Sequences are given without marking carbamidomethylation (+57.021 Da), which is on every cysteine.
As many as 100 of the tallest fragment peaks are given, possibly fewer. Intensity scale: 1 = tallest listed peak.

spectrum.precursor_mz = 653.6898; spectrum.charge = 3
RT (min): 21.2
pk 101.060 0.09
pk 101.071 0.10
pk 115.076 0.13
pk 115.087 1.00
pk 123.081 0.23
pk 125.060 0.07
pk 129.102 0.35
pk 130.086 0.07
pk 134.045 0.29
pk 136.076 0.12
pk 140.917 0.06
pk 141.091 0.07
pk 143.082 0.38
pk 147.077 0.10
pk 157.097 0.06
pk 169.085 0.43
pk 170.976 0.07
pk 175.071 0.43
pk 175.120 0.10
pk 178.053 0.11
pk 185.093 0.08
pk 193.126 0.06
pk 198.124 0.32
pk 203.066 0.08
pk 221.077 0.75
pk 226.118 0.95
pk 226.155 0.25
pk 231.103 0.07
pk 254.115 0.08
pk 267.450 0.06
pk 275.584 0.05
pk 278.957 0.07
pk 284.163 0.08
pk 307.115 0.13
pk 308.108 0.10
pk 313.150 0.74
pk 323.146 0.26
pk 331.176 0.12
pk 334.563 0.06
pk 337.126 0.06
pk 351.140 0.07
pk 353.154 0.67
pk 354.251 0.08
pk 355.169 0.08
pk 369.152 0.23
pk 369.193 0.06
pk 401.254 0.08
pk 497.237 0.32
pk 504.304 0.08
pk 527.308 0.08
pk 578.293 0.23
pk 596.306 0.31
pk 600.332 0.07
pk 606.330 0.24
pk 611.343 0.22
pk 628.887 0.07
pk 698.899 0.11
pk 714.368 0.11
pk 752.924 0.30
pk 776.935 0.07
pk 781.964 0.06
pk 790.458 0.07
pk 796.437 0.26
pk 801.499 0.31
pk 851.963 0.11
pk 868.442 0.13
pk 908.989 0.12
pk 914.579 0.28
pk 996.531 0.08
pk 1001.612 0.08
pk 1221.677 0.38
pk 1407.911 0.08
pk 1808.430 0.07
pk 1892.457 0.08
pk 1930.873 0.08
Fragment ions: 115.087 a2+, 221.077 y2+, 313.150 int PQS, 1221.677 y12+, 143.082 b2+, 497.237 int PQSPS, 596.306 int PQSPSV, 752.924 y15++, 134.045 y1+, 796.437 y16++, 606.330 y18+++, 611.343 y12++, 868.442 y9+, 908.989 y18++, 714.368 y7+, 851.963 y17-NH3++, 101.071 immonium Q, 308.108 y3+, 996.531 y10+, 284.163 int PSV, 203.066 y2-H2O+, 354.251 int PKK
Putative peptide: AAPQSPSVPKKPGPPVLSSD
P(correct): 0.99
Elemental formula: C87H143N23O28
Theoretical neutral mass: 1958.0473 Da
Matched intensity: 43%
Cleavages seen: 10 of 19
Protein match: Nuclear pore complex protein Nup155 (NUP155, O75694)
Measured neutral mass: 1958.048 Da
Residues the ladder does not order: P3-Q4, P6-V8, P9-K10, P12-G13, P14-L17

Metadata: Organism of origin: Homo sapiens. Conditions of this sample: material: ejaculated spermatozoa. The method of fragmentation was HCD.